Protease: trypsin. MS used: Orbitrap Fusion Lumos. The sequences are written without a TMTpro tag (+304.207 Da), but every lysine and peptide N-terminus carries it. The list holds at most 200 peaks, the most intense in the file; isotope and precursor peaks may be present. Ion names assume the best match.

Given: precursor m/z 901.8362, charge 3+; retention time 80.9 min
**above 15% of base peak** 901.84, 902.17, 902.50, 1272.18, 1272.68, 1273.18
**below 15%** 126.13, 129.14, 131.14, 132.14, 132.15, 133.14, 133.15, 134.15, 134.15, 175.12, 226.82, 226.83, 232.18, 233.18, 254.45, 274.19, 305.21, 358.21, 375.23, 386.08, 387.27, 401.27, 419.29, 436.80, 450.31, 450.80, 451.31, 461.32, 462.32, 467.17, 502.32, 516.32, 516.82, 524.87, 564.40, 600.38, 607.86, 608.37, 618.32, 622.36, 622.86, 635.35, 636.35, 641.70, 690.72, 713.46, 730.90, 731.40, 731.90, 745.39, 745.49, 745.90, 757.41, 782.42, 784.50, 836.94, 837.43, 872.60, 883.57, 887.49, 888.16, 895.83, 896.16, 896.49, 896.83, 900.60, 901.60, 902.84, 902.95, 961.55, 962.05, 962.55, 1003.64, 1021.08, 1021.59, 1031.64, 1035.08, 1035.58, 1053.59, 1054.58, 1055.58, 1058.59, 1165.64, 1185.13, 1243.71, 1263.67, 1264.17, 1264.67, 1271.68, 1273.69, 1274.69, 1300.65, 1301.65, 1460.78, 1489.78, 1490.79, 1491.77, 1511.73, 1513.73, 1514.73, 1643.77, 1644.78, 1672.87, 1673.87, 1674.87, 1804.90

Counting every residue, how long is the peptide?
18 residues.

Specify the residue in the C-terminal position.
Arginine (R)

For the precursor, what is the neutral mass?
M = (m/z − 1.00728) × 3 = 2702.487 Da.

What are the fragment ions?
175.12 (y1+ +R), 274.19 (y2+ +V), 375.23 (y3+ +T), 635.35 (y5+ +PY), 782.42 (y6+ +F), 607.86 (y7++ +K), 1460.78 (y9+ +MD), 730.90 (y9++), 1672.87 (y11+ +PD), 836.94 (y11++), 461.32 (b1+ +R), 401.27 (b5++), 450.80 (b6++ +V), 1031.64 (b7+ +M), 516.32 (b7++), 1243.71 (b9+ +PD), 622.36 (b9++), 1489.78 (b11+ +MD), 745.39 (b11++), 961.55 (b12++ +K), 1035.08 (b13++ +F), 358.21 (y3-NH3+), 618.32 (y5-NH3+), 600.38 (b3-NH3+), 713.46 (b4-NH3+), 784.50 (b5-NH3+), 883.57 (b6-NH3+), 1003.64 (a7+), 895.83 (prec-H2O+++), 896.16 (prec-NH3+++), 901.84 (prec+++), 305.21 (cleaved tag), 126.13 (reporter ion), 129.14 (reporter ion), 131.14 (reporter ion), 132.14 (reporter ion), 132.15 (reporter ion), 133.14 (reporter ion), 133.15 (reporter ion), 134.15 (reporter ion), 134.15 (reporter ion), 462.32 (b1+ 13C), 516.82 (b7++ 13C), 608.37 (y7++ 13C), 622.86 (b9++ 13C), 636.35 (y5+ 13C), 731.40 (y9++ 13C), 731.90 (y9++ 13C2), 745.90 (b11++ 13C), 837.43 (y11++ 13C), 896.49 (prec-NH3+++ 13C), 896.83 (prec-NH3+++ 13C2), 902.17 (prec+++ 13C), 902.50 (prec+++ 13C2), 902.84 (prec+++ 13C3), 962.05 (b12++ 13C), 962.55 (b12++ 13C2), 1035.58 (b13++ 13C), 1490.79 (b11+ 13C), 1673.87 (y11+ 13C), 1674.87 (y11+ 13C2)

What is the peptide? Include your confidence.
- RGVLAVMPDMDKFPYTVR: very high, 99%

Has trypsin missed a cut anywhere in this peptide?
Yes: after R1 and K12 (2 in all).

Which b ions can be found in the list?
b1, b5, b6, b7, b9, b11, b12 and b13.

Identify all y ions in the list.
y1, y2, y3, y5, y6, y7, y9 and y11.